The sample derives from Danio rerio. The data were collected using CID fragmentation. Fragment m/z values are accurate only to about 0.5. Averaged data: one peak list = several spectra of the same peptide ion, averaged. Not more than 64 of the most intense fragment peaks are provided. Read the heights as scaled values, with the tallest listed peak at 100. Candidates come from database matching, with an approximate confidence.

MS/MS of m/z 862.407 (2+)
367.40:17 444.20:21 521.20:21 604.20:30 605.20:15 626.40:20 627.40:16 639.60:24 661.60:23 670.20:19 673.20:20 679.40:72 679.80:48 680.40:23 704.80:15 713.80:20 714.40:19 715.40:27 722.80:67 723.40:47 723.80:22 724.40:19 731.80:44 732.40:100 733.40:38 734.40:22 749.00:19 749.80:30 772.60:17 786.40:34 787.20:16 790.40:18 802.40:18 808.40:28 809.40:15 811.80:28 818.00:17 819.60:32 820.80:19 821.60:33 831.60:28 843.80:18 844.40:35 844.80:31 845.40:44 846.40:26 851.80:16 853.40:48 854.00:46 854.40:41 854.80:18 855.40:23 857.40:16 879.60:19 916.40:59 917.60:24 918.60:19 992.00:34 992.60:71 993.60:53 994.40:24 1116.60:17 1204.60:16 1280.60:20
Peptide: Q(-17.03)PASPGSTVAIQC(+57.02)GPDR 99%
Elemental formula: C71H114N22O26S | Residues the ladder does not order: Q1-A3, P5-G6, T8-V9, G14-R17
Interpreted peaks: y6 (732.40) | y13(2+) (679.40) | b11 (992.60) | y14(2+) (722.80) | y8 (916.40) | b11 M+1 (993.60) | parent-H2O(2+) (853.40) | y7 (845.40) | y6 M+1 (733.40) | y5 (604.20) | b9 (808.40) | y7 M+1 (846.40) | y8 M+1 (917.60) | b6 (521.20) | y4 (444.20) | b13 (1280.60) | b10 (879.60) | b9-H2O (790.40) | b4 (367.40) | y10 (1116.60) | b9 M+1 (809.40) | y5 M+1 (605.20)